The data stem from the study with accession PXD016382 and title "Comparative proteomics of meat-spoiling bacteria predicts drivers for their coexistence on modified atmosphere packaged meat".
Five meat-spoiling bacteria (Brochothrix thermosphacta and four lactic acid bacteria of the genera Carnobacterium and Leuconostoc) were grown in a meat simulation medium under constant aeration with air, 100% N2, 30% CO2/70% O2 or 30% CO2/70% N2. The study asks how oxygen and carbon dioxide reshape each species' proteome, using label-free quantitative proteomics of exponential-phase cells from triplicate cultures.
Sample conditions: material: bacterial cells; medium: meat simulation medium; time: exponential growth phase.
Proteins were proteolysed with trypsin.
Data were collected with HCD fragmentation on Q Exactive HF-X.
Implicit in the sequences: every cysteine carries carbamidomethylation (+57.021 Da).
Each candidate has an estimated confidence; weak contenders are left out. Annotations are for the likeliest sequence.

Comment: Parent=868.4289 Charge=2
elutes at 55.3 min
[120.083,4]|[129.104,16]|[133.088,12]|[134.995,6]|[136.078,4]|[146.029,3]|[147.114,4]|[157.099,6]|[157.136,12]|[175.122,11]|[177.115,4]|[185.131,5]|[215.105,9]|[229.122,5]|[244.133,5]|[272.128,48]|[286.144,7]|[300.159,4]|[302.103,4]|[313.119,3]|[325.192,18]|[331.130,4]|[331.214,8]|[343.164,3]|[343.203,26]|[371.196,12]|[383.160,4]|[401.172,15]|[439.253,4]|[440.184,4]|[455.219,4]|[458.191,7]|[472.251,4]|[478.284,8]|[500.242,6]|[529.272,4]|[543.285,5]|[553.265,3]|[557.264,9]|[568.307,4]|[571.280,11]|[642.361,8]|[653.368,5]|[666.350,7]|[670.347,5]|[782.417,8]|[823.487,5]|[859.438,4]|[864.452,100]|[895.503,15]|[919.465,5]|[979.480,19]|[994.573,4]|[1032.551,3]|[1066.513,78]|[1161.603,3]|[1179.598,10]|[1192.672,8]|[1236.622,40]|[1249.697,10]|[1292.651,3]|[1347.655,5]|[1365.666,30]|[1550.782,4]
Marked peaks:
y1 +R	175.12
y3 +GV	331.21
y4 +F	478.28
y6 +GM	666.35
y8 +PT	864.45
y9 +D	979.48
y10 +S	1066.51
y11 +I	1179.60
y12 +G	1236.62
y13 +E	1365.67
b2 +VD	215.11
b3 +G	272.13
b4 +V	371.20
b5 +E	500.24
b6 +G	557.26
b7 +I	670.35
y13-H2O	1347.66
a3	244.13
a4	343.20
a6	529.27
internal-GV-CO	129.10
internal-GV	157.10
internal-VE	229.12
internal-GVE	286.14
internal-EGI	300.16
internal-GVEG	343.16
internal-DGVE	401.17
F immonium	120.08
ID: VDGVEGISDPTGMFGVR, confident
Modifications: none
Calculated mass: 1734.8247 Da
Mass error: +10.7 ppm
Intensity explained: 70%
Bond coverage: 12 of 16
From protein: Cell division protein FtsA (ftsA, A0A1D2LTL3)
Position in protein: 135-151
Species: Brochothrix thermosphacta
Neutral mass: 1734.843 Da